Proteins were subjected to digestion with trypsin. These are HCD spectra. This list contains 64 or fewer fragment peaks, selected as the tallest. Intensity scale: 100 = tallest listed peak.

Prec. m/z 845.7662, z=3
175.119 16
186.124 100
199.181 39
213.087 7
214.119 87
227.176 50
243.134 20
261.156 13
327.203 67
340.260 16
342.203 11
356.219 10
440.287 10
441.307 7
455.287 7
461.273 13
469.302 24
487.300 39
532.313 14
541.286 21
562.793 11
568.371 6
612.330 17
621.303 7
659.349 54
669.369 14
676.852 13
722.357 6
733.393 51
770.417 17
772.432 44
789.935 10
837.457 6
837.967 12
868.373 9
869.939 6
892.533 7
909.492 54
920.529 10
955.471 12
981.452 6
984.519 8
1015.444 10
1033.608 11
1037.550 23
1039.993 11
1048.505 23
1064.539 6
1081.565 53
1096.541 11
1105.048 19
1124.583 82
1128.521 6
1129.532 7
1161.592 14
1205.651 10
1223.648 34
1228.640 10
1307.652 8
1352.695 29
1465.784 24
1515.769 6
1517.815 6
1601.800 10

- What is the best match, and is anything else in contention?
  - NVIIWGNHSGTQFPDVTHATVNK (prob. 99%)

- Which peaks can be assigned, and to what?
  a2 186.12
b2 214.12
b3 327.20
y10 1081.57
y19++ 1048.51
y10++ 541.29
y20++ 1105.05
y7 770.42
y6 669.37
y5 532.31
y21++ 1161.59
y4 461.27
y2 261.16
y18++ 955.47
y20-NH3++ 1096.54
y19-NH3++ 1039.99
y11 1228.64
b4 440.29
y15 1601.80
b12 1307.65
y9 984.52
int(PD) 213.09
int(PDVTHA) 621.30
y10-NH3 1064.54
y16++ 869.94
Likely also present: LILEVSQHLGDNVVR [z=2] - y1 175.12, b2 227.18, b3 340.26, b4 469.30, y4 487.30, b5 568.37, y6 659.35, y7 772.43, y8 909.49, b8 920.53, b9 1033.61, y9 1037.55, y10 1124.58, b11 1205.65, y11 1223.65, y12 1352.70, y13 1465.78